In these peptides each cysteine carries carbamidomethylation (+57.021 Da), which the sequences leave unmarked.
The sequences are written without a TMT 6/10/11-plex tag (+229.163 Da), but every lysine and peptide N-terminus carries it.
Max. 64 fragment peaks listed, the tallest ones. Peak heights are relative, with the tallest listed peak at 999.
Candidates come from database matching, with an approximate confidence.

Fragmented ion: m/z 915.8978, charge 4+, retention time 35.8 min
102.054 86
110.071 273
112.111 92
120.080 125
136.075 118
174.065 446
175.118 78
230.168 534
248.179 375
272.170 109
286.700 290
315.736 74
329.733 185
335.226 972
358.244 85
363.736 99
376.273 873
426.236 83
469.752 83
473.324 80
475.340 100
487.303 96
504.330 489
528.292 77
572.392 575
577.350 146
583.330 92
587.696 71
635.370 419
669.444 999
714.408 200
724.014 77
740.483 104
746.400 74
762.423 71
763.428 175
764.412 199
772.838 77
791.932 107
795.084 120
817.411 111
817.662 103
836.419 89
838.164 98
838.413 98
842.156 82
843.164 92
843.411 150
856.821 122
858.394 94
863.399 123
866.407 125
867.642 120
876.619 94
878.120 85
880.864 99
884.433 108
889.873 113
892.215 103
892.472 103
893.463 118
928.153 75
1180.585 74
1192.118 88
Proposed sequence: YLAHHSATKDTS[Phospho]S[Phospho]GS[Phospho]AAAS[Phospho]FEQMQK (confidence 0.25); or YLAHHSATKDT[Phospho]S[Phospho]S[Phospho]GS[Phospho]AAASFEQMQK (confidence 0.15); or YLAHHSATKDT[Phospho]SS[Phospho]GS[Phospho]AAAS[Phospho]FEQMQK (confidence 0.10); or YLAHHSATKDT[Phospho]S[Phospho]SGS[Phospho]AAAS[Phospho]FEQMQK (confidence 0.10)
The peaks do not settle the modification site.
Matched peaks (best match): {"imm. E": 102.054, "imm. H": 110.071, "imm. F": 120.080, "imm. Y": 136.075, "intact tag": 230.168, "y1": 376.273, "b5(2+)": 426.236, "b6(2+)": 469.752, "y2-NH3": 487.303, "y2": 504.330, "b10(3+)": 528.292, "b3": 577.350, "y3": 635.370, "b4": 714.408, "y4-NH3": 746.400, "y4": 763.428, "b10(2+)": 791.932, "y5": 892.472}

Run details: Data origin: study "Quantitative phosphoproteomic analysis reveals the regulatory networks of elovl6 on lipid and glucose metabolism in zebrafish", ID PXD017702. In terms of species, the sample is from Danio rerio. Experimental condition: material: liver; extract: IMAC phosphopeptide enrichment; tmt mix: wild type and elovl6 knockout livers. The digestion used trypsin. Which instrument and fragmentation? Q Exactive Plus and HCD.